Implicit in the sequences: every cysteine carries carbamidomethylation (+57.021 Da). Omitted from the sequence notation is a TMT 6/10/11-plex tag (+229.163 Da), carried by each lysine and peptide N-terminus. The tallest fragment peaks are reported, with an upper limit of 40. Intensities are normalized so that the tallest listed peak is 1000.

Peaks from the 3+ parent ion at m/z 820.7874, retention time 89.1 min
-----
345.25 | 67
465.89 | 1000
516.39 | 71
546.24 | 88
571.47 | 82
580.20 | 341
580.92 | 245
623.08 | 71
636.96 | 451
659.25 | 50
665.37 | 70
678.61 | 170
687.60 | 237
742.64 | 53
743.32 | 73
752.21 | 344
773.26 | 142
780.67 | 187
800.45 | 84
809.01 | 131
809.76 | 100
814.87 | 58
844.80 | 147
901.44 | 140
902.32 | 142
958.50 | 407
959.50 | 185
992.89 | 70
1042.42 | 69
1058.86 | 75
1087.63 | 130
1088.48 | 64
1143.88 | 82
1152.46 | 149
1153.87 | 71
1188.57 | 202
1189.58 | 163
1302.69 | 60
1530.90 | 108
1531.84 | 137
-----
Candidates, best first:
1. DKLDTQITEGGANLSVGQR (confidence 99%)
Source protein: Multidrug resistance-associated protein (PAPYR_10083, A0ABQ8U8I9)
Species: Paratrimastix pyriformis
Residues the ladder does not order: K2-D4, S15-Q18
Fragment matches: y5 at 546.24, y6 at 659.25, y7 at 773.26, y10 at 958.50, y11 at 1087.63, y12 at 1188.57, y15 at 1530.90, y18^2 at 1058.86, b1 at 345.25, b4^2 at 465.89, b5^2 at 516.39, b6^2 at 580.20, b7^2 at 636.96, b8^2 at 687.60, b9^2 at 752.21, b10^2 at 780.67, b11^2 at 809.01, b12^2 at 844.80, b18^2 at 1143.88, b6-18^2 at 571.47, b8-18^2 at 678.61, y9 or b13^2 at 901.44, y10 13C at 959.50, y11 13C at 1088.48, y12 13C at 1189.58

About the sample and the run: Species sampled: Paratrimastix pyriformis. Protein cleavage by trypsin. Acquisition details: instrument Orbitrap Fusion, fragmentation CID. MS2 resolution: low (0.5 m/z tolerance).